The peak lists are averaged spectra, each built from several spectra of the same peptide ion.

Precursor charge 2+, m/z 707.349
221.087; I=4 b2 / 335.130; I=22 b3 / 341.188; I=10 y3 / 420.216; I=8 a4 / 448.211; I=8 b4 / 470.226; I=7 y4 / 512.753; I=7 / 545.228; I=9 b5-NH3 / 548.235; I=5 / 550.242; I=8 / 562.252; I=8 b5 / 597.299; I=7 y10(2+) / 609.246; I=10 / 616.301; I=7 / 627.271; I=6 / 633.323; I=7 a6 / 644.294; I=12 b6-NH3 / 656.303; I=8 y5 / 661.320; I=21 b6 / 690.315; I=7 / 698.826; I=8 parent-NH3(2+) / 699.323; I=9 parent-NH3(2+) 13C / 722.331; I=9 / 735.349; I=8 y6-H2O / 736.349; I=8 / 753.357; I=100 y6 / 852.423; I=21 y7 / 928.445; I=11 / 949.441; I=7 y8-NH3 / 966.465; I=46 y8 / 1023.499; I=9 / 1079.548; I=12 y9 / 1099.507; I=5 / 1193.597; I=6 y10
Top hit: GYNINVPWEHGK - very high
Theoretical neutral mass: 1412.6837 Da
Intensity explained: 79%
Backbone bonds with an ion: 8 of 11
Order not shown by the fragments: G1-Y2, H10-K12

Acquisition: Species of origin: Zea mays. The fragments were produced by CID.